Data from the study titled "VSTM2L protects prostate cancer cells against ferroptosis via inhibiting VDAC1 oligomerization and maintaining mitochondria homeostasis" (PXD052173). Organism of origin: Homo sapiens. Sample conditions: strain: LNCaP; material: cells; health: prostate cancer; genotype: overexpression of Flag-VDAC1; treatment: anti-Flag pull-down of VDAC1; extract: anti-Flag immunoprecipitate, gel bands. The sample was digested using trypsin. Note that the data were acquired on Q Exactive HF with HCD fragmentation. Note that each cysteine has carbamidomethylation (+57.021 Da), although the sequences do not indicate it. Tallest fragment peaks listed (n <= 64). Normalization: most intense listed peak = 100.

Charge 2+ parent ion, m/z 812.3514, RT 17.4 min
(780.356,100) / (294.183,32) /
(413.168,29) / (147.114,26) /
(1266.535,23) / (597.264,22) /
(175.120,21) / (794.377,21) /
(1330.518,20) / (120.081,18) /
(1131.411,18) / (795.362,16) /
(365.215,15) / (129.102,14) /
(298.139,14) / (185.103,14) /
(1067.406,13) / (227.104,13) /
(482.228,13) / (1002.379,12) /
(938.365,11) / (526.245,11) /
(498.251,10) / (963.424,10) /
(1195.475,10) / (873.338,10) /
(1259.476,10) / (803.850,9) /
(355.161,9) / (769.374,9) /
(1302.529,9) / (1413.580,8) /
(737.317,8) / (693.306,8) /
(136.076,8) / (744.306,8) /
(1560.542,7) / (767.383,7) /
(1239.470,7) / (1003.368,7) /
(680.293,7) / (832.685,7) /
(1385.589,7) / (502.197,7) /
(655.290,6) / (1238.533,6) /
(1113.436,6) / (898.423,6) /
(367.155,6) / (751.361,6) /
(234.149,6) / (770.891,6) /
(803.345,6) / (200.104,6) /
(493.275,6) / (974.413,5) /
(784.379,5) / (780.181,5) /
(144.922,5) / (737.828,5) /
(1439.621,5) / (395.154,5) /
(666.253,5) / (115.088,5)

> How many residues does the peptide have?
It contains 13 residues.

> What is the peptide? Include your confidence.
(+27.99)-RPAEDM(+15.99)EEEQAFK
Confidence: 0.85

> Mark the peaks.
mz,ion
147.11,y1+
294.18,y2+
365.22,y3+
493.28,y4+
751.36,y6+
1439.62,y12+
185.10,b1+
482.23,b4+
597.26,b5+
744.31,b6+
873.34,b7+
1002.38,b8+
1131.41,b9+
1259.48,b10+
1330.52,b11+
129.10,y1-H2O+
680.29,b6-CH4SO+
1113.44,b9-H2O+
1195.48,b10-CH4SO+
1413.58,b12-CH4SO+
1302.53,a11+
803.35,parent-H2O++
803.85,parent-NH3++
298.14,internal PAE
413.17,internal PAED
120.08,immonium F

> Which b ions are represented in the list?
b1, b4, b5, b6, b7, b8, b9, b10 and b11.